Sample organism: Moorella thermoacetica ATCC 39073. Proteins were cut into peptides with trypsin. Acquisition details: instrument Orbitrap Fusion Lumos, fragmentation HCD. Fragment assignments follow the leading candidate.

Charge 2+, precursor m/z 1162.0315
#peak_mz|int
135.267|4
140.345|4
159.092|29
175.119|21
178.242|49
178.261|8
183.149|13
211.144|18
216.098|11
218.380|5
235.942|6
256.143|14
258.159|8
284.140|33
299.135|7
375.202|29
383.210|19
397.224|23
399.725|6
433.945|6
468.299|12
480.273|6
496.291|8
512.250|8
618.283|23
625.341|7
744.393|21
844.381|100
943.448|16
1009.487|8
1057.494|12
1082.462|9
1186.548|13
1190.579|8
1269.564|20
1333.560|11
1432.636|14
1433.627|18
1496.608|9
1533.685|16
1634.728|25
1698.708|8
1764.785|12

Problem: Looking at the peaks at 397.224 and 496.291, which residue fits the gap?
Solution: With a residue mass of 99.068, valine (V) matches the gap of 99.067.

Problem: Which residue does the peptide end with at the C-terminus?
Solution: R, that is, arginine.

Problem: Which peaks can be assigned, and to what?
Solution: 175.119 [y1 +R]; 375.202 [y3 +AE]; 618.283 [y6 +GAD]; 844.381 [y8 +PE]; 943.448 [y9 +V]; 1057.494 [y10 +N]; 1186.548 [y11 +E]; 1333.560 [y12 +M(+15.99)]; 1496.608 [y13 +Y]; 1698.708 [y15 +TT]; 211.144 [b2 +LP]; 397.224 [b3 +W]; 496.291 [b4 +V]; 625.341 [b5 +E]; 1269.564 [y12-CH4SO]; 1432.636 [y13-CH4SO]; 1533.685 [y14-CH4SO]; 1634.728 [y15-CH4SO]; 183.149 [a2]; 468.299 [a4]; 256.143 [internal-PW-CO]; 284.140 [internal-PW]; 383.210 [internal-PWV]; 512.250 [internal-PWVE]; 159.092 [imm(W)]

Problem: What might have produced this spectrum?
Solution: LPWVETTYM(+15.99)ENVPEGADAER
Confidence in the match: near certain, 99%

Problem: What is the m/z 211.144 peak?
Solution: Ion b2 is the peak at m/z 211.144: the first 2 residues (LP), charge 1+.

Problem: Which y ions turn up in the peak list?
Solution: y1, y3, y6, y8, y9, y10, y11, y12, y13 and y15.

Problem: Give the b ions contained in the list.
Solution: b2, b3, b4 and b5.

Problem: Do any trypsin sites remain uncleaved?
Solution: No missed sites.